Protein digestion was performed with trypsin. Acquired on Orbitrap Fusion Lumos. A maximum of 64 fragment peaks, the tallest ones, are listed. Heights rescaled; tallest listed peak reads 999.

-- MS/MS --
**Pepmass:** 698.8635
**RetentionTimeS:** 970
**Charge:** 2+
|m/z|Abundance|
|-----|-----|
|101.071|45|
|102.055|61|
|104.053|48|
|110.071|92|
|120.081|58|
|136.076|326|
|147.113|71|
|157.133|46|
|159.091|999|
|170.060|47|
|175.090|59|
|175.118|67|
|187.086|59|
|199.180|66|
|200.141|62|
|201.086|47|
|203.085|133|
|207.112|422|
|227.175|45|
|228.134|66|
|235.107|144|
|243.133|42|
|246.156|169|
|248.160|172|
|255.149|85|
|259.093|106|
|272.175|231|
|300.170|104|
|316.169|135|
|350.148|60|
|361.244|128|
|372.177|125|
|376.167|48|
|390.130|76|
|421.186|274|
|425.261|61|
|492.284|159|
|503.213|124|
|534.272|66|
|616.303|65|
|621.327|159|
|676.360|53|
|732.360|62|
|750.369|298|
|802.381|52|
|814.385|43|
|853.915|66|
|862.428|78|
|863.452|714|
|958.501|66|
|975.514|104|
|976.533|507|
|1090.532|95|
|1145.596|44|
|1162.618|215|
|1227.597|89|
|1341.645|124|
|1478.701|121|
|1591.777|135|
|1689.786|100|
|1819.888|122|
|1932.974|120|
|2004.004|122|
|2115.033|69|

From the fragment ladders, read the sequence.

A precursor at m/z 698.8635 with charge 2+ means a neutral mass of 1395.712 Da.

y ladder, read from the C-terminal end, beginning with water plus a proton (19.018):
y1 147.113: +128.095 = K
y2 248.160: +101.047 = T
y3 361.244: +113.084 = L/I
y4 492.284: +131.040 = M
y5 621.327: +129.043 = E
y6 750.369: +129.042 = E
y7 863.452: +113.083 = L/I
y8 976.533: +113.081 = L/I
y9 1162.618: +186.085 = W
The whole peptide (MH+) lies 234.10 above the last y ion, matching a gap, perhaps A + Y, or F + S, or H + P

The b ladder begins at 1.007 (a proton) and is read from the N-terminus:
b2 235.107: +234.100 = a gap, perhaps A + Y, or F + S, or H + P
b3 421.186: +186.079 = W
b4 534.272: +113.086 = L/I

Combined: {234.100}WLLEEMLTK. These steps give only the mass of each gap. Leu and Ile weigh the same, so both are written L.

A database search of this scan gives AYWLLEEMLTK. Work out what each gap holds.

Gap 234.100 -> AY (234.100)
The peptide's calculated mass is 1395.711 Da.

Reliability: firm
Assignments:
imm(E)	102.06
imm(M)	104.05
imm(Y)	136.08
y1	147.11
imm(W)	159.09
internal LL-CO	199.18
a2	207.11
internal LL	227.18
b2	235.11
internal LE	243.13
y2	248.16
internal EE	259.09
internal WL-CO	272.18
internal WL	300.17
internal YW	350.15
y3	361.24
internal LEE	372.18
internal EEM	390.13
b3	421.19
y4	492.28
internal LEEM	503.21
b4	534.27
y5	621.33
y6-H2O	732.36
y6	750.37
y7	863.45
y8	976.53
y9-NH3	1145.60
y9	1162.62